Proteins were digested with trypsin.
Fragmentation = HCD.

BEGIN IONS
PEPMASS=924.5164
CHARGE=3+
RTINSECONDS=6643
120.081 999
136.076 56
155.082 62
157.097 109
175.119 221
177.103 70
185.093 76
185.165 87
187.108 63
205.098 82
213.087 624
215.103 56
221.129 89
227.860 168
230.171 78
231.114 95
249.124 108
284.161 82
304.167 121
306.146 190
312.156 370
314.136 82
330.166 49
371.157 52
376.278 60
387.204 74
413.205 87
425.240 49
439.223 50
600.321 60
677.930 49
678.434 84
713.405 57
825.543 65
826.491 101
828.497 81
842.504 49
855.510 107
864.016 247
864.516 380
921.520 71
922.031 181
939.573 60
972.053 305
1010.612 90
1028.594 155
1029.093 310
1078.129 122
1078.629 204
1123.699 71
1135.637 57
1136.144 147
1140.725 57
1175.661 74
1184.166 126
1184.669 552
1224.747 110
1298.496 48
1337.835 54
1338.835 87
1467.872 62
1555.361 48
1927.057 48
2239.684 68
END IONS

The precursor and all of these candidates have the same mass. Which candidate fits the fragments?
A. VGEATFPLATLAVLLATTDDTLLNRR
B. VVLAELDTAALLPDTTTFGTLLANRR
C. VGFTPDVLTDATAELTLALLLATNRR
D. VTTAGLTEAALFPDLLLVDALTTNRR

Select C (VGFTPDVLTDATAELTLALLLATNRR). The b and y ions that match come to 2 for A, 1 for B, 13 for C and 1 for D.

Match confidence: firm, 99%
Assignments: 120.08 imm F | 157.10 b2 | 175.12 y1 | 177.10 int. GF-CO | 185.09 int. PD-CO | 187.11 int. DV-CO | 205.10 int. GF | 213.09 int. PD | 215.10 int. DV | 221.13 int. FT-CO | 231.11 int. FT-H2O | 249.12 int. FT | 304.17 b3 | 306.15 int. GFT | 312.16 int. PDV | 314.14 int. TPD | 330.17 int. LTD | 387.20 b4-H2O | 413.21 int. TPDV | 425.24 int. PDVL | 600.32 y5-NH3 | 677.93 y12 2+ | 713.41 y6-NH3 | 826.49 y7-NH3 | 828.50 y15 2+ | 864.02 y16 2+ | 864.52 y16 2+ iso1 | 921.52 y17 2+ | 939.57 y8-NH3 | 972.05 y18 2+ | 1010.61 y9-NH3 | 1028.59 y19 2+ | 1029.09 y19 2+ iso1 | 1078.13 y20 2+ | 1078.63 y20 2+ iso1 | 1123.70 y10-NH3 | 1135.64 y21 2+ | 1136.14 y21 2+ iso1 | 1140.73 y10 | 1175.66 y22-NH3 2+ | 1184.17 y22 2+ | 1224.75 y11-NH3 | 1337.84 y12-NH3 | 1338.84 y12-NH3 iso1